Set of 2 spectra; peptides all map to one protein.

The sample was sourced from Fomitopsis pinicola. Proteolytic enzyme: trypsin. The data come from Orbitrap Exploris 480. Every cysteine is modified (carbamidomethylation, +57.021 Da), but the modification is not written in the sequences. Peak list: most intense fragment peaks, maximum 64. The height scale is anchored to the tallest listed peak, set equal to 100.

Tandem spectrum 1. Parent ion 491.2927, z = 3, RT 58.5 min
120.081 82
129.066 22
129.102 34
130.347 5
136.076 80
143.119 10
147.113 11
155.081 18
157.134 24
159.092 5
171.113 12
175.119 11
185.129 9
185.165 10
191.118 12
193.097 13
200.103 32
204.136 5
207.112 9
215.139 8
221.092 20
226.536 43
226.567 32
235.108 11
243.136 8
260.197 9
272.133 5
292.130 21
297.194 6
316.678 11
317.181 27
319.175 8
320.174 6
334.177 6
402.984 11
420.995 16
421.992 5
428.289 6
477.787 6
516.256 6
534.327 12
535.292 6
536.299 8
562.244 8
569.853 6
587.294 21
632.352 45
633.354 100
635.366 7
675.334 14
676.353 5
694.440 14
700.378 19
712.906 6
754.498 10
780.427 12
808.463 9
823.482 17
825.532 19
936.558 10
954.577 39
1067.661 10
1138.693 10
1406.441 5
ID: LGYAIEAGRLPAKL (confidence 0.99)
Explained peaks: 260.197 [y2+]; 428.289 [y4+]; 754.498 [y7+]; 825.532 [y8+]; 954.577 [y9+]; 477.787 [y9++]; 1067.661 [y10+]; 1138.693 [y11+]; 569.853 [y11++]; 171.113 [b2+]; 334.177 [b3+]; 936.558 [y9-H2O+]; 143.119 [a2+]; 292.130 [GYA internal]; 297.194 [PAK internal]; 136.076 [immonium Y]

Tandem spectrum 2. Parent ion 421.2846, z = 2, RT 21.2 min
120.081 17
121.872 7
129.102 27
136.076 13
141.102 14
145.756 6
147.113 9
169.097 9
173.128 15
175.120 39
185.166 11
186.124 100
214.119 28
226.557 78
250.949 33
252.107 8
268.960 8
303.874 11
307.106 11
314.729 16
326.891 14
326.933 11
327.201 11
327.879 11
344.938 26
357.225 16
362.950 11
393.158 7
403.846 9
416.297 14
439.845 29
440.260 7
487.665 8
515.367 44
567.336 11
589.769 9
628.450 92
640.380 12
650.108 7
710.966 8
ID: NVLVLKR (confidence 0.85)
Explained peaks: 175.120 [y1+]; 416.297 [y3+]; 515.367 [y4+]; 628.450 [y5+]; 314.729 [y5++]; 214.119 [b2+]; 327.201 [b3+]; 186.124 [a2+]

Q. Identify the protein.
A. GST N-terminal domain-containing protein (FOMPIDRAFT_1035256, S8FZQ2, Fomitopsis schrenkii).

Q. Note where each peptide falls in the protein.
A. NVLVLKR (25-31), LGYAIEAGRLPAKL (302-315).

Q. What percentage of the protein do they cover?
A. Sequence coverage: 21/315 residues, 7%.